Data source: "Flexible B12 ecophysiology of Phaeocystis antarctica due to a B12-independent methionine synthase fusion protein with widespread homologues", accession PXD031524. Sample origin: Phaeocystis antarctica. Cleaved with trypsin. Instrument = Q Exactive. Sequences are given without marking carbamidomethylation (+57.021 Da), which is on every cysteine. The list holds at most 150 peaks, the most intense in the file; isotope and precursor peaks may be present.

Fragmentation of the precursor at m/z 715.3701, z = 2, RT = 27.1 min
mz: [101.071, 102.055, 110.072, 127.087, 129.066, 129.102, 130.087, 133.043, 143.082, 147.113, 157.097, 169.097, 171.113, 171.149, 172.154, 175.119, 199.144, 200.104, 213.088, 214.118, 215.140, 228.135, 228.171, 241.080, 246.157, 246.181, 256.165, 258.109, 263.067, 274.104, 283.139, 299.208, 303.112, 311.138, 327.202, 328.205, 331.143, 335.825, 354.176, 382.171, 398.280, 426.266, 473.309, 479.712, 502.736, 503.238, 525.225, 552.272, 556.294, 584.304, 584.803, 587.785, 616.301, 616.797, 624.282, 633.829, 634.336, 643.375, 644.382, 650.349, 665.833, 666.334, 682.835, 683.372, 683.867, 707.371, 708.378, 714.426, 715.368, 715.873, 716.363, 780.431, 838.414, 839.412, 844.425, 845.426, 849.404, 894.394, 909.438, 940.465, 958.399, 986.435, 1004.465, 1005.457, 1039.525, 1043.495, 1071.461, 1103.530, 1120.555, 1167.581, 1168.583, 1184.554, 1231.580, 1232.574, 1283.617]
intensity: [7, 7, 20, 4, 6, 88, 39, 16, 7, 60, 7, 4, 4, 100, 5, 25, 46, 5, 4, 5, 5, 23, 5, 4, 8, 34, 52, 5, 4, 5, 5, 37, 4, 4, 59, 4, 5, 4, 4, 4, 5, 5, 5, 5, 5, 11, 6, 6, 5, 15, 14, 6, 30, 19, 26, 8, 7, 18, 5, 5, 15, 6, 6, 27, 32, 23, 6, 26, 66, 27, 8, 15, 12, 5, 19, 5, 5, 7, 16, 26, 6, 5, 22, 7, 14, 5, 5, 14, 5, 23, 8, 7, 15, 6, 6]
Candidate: VVGAVCHGSM[+15.9949]GLVK
Assignment confidence: confident
Molecular formula: C60H104N18O18S2 | Calculated monoisotopic mass: 1428.7217 Da | Intensity explained: 75% | Bond coverage: 11 of 13 | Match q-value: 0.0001 | Source protein: DJ-1/PfpI domain-containing protein (PANT1444_LOCUS17454, A0A7S0NBL2) | Order not fixed by the main ion series: S9-G11
Peaks accounted for: 147.113 -> y1+, 246.181 -> y2+, 650.349 -> y6+, 707.371 -> y7+, 844.425 -> y8+, 1004.465 -> y9+, 502.736 -> y9++, 1103.530 -> y10+, 552.272 -> y10++, 587.785 -> y11++, 1231.580 -> y12+, 616.301 -> y12++, 665.833 -> y13++, 199.144 -> b2+, 256.165 -> b3+, 327.202 -> b4+, 426.266 -> b5+, 1071.461 -> b11+, 1184.554 -> b12+, 1283.617 -> b13+, 129.102 -> y1-H2O+, 130.087 -> y1-NH3+, 643.375 -> y7-CH4SO+, 780.431 -> y8-CH4SO+, 940.465 -> y9-CH4SO+, 584.304 -> y12-CH4SO++, 633.829 -> y13-CH4SO++, 849.404 -> b9-H2O+, 1120.555 -> b12-CH4SO+, 171.149 -> a2+, 228.171 -> a3+, 299.208 -> a4+, 683.372 -> parent-CH4SO++, 715.368 -> parent++, 101.071 -> GA-CO internal, 129.066 -> GA internal, 157.097 -> VG internal, 171.113 -> AV internal, 228.135 -> VGA internal, 331.143 -> AVC internal, 110.072 -> imm. H, 133.043 -> imm. C(cam), 172.154 -> a2+ iso1, 328.205 -> b4+ iso1, 584.803 -> y12-CH4SO++ iso1, 616.797 -> y12++ iso1, 634.336 -> y13-CH4SO++ iso1, 644.382 -> y7-CH4SO+ iso1, 666.334 -> y13++ iso1, 708.378 -> y7+ iso1, 715.873 -> parent++ iso1, 845.426 -> y8+ iso1, 1232.574 -> y12+ iso1